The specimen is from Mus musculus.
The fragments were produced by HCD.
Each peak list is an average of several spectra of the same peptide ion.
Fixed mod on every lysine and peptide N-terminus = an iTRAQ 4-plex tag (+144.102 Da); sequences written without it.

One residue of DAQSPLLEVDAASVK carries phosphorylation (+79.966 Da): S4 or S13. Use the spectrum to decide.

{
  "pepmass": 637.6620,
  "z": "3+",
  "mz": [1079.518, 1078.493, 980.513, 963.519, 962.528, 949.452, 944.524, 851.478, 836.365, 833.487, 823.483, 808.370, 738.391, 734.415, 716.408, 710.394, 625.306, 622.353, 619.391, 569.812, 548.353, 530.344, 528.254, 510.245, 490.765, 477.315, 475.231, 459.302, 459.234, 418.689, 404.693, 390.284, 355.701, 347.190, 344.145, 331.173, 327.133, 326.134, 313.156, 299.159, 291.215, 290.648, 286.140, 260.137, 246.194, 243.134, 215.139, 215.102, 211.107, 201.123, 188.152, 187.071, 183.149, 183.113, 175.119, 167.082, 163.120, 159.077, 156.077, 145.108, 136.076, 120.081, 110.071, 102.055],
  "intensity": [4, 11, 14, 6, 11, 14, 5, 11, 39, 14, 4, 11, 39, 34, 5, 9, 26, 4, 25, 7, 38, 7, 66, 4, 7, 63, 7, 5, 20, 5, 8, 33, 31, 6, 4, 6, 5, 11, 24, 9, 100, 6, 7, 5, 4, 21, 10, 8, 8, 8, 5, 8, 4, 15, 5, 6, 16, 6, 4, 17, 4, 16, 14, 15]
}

The answer is S4, corresponding to DAQS[Phospho]PLLEVDAASVK. y3 at 477.315, y4 at 548.353 and b6 at 836.365 can be explained by S4 but not by S13.

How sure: 99%
What each peak is:
imm E 102.055
intact tag 145.108
int. AS 159.077
int. DA 187.071
int. VD 215.102
int. LE-CO 215.139
int. LE 243.134
b1 260.137
int. VDA 286.140
y1 291.215
int. EVD-H2O 326.134
int. EVD-H2O 13C 327.133
b2 331.173
int. EVD 344.145
y2 390.284
b3 459.234
y3-H2O 459.302
y3 477.315
b4-H3PO4 528.254
y4-H2O 530.344
y4 548.353
y5 619.391
b5-H3PO4 625.306
y6-H2O 716.408
y6 734.415
b6-H3PO4 738.391
a6 808.370
y7 833.487
b6 836.365
b7-H3PO4 851.478
y8-H2O 944.524
b7 949.452
y8 962.528
y8 13C 963.519
b8-H3PO4 980.513
b8 1078.493